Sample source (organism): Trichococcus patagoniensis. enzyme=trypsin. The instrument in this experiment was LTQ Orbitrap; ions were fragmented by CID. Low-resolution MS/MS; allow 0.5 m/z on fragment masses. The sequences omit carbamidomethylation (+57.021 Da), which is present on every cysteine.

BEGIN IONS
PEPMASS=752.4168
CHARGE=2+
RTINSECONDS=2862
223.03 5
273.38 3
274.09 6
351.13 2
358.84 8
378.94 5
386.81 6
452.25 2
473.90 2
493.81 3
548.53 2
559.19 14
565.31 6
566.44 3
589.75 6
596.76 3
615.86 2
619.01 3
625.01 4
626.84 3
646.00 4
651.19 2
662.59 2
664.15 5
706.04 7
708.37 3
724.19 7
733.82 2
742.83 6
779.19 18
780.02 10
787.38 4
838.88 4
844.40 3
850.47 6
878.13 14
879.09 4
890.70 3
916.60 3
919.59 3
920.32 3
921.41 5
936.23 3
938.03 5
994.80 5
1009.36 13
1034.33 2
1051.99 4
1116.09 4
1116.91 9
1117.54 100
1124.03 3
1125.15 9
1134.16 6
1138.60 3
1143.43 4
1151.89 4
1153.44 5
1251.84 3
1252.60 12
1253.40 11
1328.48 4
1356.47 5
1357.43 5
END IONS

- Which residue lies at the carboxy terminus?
  Lysine (K).

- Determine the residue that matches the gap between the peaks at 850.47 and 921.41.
  The peaks are 70.94 apart, matching alanine (A) with residue mass 71.04.

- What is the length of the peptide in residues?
  The peptide is 14 residues long.

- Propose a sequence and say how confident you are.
  AMAIPVADNLFTLK
Confidence: firm

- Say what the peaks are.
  {"b3": 274.09, "y10++": 559.19, "b6-H2O": 565.31, "b6-H2O iso1": 566.44, "y11++": 615.86, "y7": 850.47, "y8": 921.41, "y10": 1117.54, "b11": 1143.43}

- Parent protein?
  Septation ring formation regulator EzrA (ezrA, A0A2T5IR57), residues 42 to 55.

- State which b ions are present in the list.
  b3 and b11.